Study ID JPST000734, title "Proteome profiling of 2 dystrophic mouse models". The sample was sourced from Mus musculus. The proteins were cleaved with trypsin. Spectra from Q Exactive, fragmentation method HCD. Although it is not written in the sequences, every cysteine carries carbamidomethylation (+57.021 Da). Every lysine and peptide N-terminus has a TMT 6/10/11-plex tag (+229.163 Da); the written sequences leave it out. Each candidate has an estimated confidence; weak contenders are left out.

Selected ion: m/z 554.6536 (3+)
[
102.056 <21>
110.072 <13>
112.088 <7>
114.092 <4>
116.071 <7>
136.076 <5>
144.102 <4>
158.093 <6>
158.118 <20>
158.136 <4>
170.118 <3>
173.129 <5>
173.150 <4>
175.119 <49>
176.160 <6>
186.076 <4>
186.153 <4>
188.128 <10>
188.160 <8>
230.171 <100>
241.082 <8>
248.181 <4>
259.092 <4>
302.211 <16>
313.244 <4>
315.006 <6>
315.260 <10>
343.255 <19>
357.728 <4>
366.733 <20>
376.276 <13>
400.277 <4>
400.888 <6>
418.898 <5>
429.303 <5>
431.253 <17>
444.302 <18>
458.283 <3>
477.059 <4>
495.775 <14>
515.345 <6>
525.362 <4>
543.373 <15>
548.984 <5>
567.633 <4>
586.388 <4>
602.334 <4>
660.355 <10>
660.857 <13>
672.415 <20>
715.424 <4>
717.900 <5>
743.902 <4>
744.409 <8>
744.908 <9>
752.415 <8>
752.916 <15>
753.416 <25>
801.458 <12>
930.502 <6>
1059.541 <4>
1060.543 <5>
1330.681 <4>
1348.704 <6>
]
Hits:
* LTVEEEEAKR 99%
Modifications: only the fixed ones
Formula: C66[13C]8H126N16[15N]2O24
Explained intensity: 63%
Bonds covered: 8 of 9
Protein: Sodium/calcium exchanger 3 (Slc8a3, S4R2P9)
Position in protein: 643-652
Precursor neutral mass: 1660.939 Da
Residues the ladder does not order: A8-K9
Identified fragments:
[
102.056 <21> "Imm-E"
110.072 <13> "unknown"
112.088 <7> "Imm-R-17"
114.092 <4> "unknown"
116.071 <7> "unknown"
136.076 <5> "unknown"
144.102 <4> "unknown"
158.093 <6> "y1-17"
158.118 <20> "unknown"
158.136 <4> "unknown"
170.118 <3> "unknown"
173.129 <5> "unknown"
173.150 <4> "unknown"
175.119 <49> "y1"
176.160 <6> "unknown"
186.076 <4> "unknown"
186.153 <4> "unknown"
188.128 <10> "unknown"
188.160 <8> "unknown"
230.171 <100> "intact tag"
241.082 <8> "EE-18 internal"
248.181 <4> "unknown"
259.092 <4> "EE internal"
302.211 <16> "y3^2"
313.244 <4> "unknown"
315.006 <6> "unknown"
315.260 <10> "a1"
343.255 <19> "b1"
357.728 <4> "y4-18^2"
366.733 <20> "y4^2"
376.276 <13> "unknown"
400.277 <4> "unknown"
400.888 <6> "unknown"
418.898 <5> "unknown"
429.303 <5> "AK internal"
431.253 <17> "y5^2"
444.302 <18> "b2"
458.283 <3> "unknown"
477.059 <4> "unknown"
495.775 <14> "y6^2"
515.345 <6> "unknown"
525.362 <4> "b3-18"
543.373 <15> "b3"
548.984 <5> "parent-17^3"
567.633 <4> "unknown"
586.388 <4> "y3-17"
602.334 <4> "unknown"
660.355 <10> "y9^2"
660.857 <13> "y9^2 iso1"
672.415 <20> "b4"
715.424 <4> "y4-17"
717.900 <5> "unknown"
743.902 <4> "unknown"
744.409 <8> "unknown"
744.908 <9> "unknown"
752.415 <8> "unknown"
752.916 <15> "unknown"
753.416 <25> "unknown"
801.458 <12> "b5"
930.502 <6> "b6"
1059.541 <4> "b7"
1060.543 <5> "b7 iso1"
1330.681 <4> "unknown"
1348.704 <6> "unknown"
]